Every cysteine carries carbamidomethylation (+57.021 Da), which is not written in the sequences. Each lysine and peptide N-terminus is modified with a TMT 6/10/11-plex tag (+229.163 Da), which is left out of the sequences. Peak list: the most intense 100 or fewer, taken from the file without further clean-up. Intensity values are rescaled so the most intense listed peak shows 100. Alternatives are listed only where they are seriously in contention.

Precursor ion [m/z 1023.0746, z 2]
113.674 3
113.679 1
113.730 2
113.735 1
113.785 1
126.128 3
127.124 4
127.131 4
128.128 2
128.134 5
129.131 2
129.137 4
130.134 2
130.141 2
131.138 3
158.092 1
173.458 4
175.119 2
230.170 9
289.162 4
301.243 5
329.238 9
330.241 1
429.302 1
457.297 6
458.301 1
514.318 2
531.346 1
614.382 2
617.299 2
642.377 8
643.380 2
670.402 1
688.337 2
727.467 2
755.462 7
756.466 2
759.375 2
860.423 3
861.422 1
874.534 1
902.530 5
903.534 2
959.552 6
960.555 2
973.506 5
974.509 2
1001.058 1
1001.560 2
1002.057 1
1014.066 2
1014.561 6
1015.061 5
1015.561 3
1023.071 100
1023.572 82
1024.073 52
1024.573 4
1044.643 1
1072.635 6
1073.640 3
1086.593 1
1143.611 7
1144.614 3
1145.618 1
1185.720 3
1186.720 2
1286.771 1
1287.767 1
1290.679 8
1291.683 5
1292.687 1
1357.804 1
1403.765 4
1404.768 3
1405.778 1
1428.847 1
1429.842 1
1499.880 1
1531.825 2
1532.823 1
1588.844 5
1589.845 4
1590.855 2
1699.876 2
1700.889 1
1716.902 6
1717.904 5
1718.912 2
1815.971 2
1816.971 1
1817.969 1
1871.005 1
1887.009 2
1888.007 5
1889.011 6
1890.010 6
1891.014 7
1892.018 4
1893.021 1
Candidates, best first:
  VQGQLFGILTAAAQEGGR | confident
Modifications: only the fixed ones
Calculated monoisotopic mass: 2044.1268 Da
Precursor mass error: +3.8 ppm
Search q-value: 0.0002
Measured neutral mass: 2044.135 Da
Labelled peaks:
126.128,tag reporter
127.124,tag reporter
127.131,tag reporter
128.128,tag reporter
128.134,tag reporter
129.131,tag reporter
129.137,tag reporter
130.134,tag reporter
130.141,tag reporter
131.138,tag reporter
158.092,y1-NH3
175.119,y1
230.170,tag ion
289.162,y3
301.243,a1
329.238,b1
330.241,b1 M+1
429.302,a2
457.297,b2
458.301,b2 M+1
514.318,b3
614.382,a4
617.299,y6
642.377,b4
643.380,b4 M+1
688.337,y7
727.467,a5
755.462,b5
756.466,b5 M+1
759.375,y8
860.423,y9
861.422,y9 M+1
874.534,a6
902.530,b6
903.534,b6 M+1
959.552,b7
960.555,b7 M+1
973.506,y10
974.509,y10 M+1
1014.066,p-H2O++
1014.561,p-NH3++
1015.061,p-NH3++ M+1
1015.561,p-NH3++ M+2
1023.071,p++
1023.572,p++ M+1
1024.073,p++ M+2
1024.573,p++ M+3
1044.643,a8
1072.635,b8
1073.640,b8 M+1
1086.593,y11
1143.611,y12
1144.614,y12 M+1
1145.618,y12 M+2
1185.720,b9
1186.720,b9 M+1
1286.771,b10
1287.767,b10 M+1
1290.679,y13
1291.683,y13 M+1
1292.687,y13 M+2
1357.804,b11
1403.765,y14
1404.768,y14 M+1
1405.778,y14 M+2
1428.847,b12
1429.842,b12 M+1
1499.880,b13
1531.825,y15
1532.823,y15 M+1
1588.844,y16
1589.845,y16 M+1
1590.855,y16 M+2
1699.876,y17-NH3
1700.889,y17-NH3 M+1
1716.902,y17
1717.904,y17 M+1
1718.912,y17 M+2

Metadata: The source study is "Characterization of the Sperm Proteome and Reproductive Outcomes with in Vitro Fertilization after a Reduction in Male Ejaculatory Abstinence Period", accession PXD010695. The biological source of the sample is Homo sapiens. Sample details: material: sperm from semen; clinical group: normal. Enzyme: trypsin. Instrument used: Orbitrap Fusion. Fragmentation used: HCD.